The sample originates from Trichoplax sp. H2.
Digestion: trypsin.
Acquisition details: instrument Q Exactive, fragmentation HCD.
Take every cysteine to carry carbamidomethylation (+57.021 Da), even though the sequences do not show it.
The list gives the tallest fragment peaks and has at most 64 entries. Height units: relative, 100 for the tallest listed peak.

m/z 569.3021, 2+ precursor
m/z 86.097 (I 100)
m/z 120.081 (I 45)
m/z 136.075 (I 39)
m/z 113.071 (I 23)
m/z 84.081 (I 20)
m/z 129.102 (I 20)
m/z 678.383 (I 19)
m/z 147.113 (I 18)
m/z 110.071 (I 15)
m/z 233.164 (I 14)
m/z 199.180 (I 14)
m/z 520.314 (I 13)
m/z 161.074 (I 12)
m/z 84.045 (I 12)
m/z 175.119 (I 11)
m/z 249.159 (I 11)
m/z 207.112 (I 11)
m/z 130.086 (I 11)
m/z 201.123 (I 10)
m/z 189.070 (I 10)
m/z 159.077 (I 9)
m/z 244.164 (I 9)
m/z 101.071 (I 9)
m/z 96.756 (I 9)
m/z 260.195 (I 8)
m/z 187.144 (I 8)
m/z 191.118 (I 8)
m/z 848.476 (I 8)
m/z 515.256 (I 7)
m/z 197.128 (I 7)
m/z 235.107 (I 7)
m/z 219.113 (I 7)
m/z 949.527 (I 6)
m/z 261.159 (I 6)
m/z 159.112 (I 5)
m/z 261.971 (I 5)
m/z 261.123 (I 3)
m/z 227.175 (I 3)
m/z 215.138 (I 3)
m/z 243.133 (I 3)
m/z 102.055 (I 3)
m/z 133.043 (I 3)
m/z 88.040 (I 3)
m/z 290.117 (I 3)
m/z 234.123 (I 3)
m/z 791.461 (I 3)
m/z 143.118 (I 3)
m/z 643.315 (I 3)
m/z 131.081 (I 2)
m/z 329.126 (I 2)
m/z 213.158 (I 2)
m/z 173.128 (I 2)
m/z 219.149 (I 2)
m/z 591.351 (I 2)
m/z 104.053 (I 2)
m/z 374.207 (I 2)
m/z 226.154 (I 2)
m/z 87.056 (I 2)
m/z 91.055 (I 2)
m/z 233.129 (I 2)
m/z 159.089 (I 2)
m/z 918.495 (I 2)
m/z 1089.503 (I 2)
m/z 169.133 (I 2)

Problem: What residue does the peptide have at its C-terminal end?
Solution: Lysine, K.

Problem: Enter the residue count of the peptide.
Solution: Peptide length = 11 residues.

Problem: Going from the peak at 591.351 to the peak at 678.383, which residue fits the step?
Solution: The distance between the peaks is 87.032, which fits the residue mass of serine (S), 87.032.

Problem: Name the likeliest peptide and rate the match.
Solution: GMTGLSAPYIK
Conf.: high, 99%

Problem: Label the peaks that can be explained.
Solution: 147.113 y1, 260.195 y2, 520.314 y4, 591.351 y5, 678.383 y6, 791.461 y7, 848.476 y8, 949.527 y9, 189.070 b2, 290.117 b3, 129.102 y1-H2O, 130.086 y1-NH3, 329.126 b4-H2O, 161.074 a2, 131.081 int TG-CO, 159.077 int TG, 173.128 int LS-CO, 201.123 int LS, 233.129 int PY-CO, 261.123 int PY, 374.207 int PYI, 84.081 immonium K-NH3, 86.097 immonium L/I, 104.053 immonium M, 136.075 immonium Y

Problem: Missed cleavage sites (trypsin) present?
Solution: Missed sites: 0.

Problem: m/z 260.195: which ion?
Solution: The peak at m/z 260.195 is assigned to y2, which represents the last 2 residues (IK), charge 1+.